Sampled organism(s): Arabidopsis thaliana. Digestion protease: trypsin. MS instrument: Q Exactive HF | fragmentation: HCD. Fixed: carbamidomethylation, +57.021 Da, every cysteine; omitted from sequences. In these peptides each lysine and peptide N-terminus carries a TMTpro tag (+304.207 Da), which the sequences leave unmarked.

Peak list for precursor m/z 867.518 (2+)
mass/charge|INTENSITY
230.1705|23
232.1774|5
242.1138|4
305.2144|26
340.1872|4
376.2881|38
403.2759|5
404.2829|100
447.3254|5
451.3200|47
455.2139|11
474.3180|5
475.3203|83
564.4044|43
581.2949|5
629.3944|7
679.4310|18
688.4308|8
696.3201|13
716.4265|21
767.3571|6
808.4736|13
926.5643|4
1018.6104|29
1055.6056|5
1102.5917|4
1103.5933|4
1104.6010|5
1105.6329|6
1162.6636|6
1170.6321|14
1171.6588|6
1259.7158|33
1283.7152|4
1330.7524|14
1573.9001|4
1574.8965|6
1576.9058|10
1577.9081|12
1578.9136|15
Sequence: VAPGSPLEDIK
Conf.: 99%
Alternative assignments: none
Mods: only the fixed ones
Explained intensity: 82%
Bond coverage: 9 of 10
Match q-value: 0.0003
From protein: Geranylgeranyl diphosphate reductase, chloroplastic (CHLP, Q9CA67)
Protein's organism: Arabidopsis thaliana
Observed mass: 1733.021 Da
Stretches of unproven order: P6-L7
What each peak is:
b1: 404.2829
b2: 475.3203
y1: 451.3200
y2: 564.4044
a1: 376.2881
y9: 1259.7158
y6: 1018.6104
cleaved tag: 305.2144
b5: 716.4265
y3: 679.4310
y10: 1330.7524
b9: 1170.6321
y4: 808.4736
internal-PLED: 455.2139
a5: 688.4308
b4: 629.3944
y7: 1105.6329
y8: 1162.6636
a2: 447.3254
internal-PGSPLE: 581.2949
b8: 1055.6056
b7: 926.5643
internal-PLE: 340.1872
b10: 1283.7152
internal-PGS: 242.1138